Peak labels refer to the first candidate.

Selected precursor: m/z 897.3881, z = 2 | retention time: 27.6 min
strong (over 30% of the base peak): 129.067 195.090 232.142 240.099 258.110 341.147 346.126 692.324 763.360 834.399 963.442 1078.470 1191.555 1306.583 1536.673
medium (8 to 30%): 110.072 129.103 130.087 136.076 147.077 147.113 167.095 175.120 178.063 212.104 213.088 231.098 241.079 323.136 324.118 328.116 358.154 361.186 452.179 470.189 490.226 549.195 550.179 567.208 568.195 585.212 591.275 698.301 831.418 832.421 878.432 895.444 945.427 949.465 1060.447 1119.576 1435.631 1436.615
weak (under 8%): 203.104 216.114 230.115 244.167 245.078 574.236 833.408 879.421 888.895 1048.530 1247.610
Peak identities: [(175.12, "y(1) +R"), (232.14, "y(2) +G"), (361.19, "y(3) +E"), (490.23, "y(4) +E"), (591.28, "y(5) +T"), (692.32, "y(6) +T"), (763.36, "y(7) +A"), (834.40, "y(8) +A"), (963.44, "y(9) +E"), (1078.47, "y(10) +D"), (1191.56, "y(11) +L"), (1306.58, "y(12) +D"), (1435.63, "y(13) +E"), (1536.67, "y(14) +T"), (258.11, "b(2) +EQ"), (945.43, "y(9)-H2O"), (240.10, "b(2)-H2O"), (341.15, "b(3)-H2O"), (470.19, "b(4)-H2O"), (585.21, "b(5)-H2O"), (698.30, "b(6)-H2O"), (230.12, "a(2)"), (203.10, "int TT"), (213.09, "int TE-H2O"), (231.10, "int TE"), (245.08, "int ED"), (328.12, "int TED-H2O"), (346.13, "int TED")]
Assignment: EQTEDLDEAATTEEGR
How sure: near certain, 99%
Modifications: none
Share of listed intensity explained: 65%
Bonds covered: 14 of 15
Measured neutral mass: 1792.762 Da

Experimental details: The protease used was trypsin. For these spectra the fragmentation method was HCD.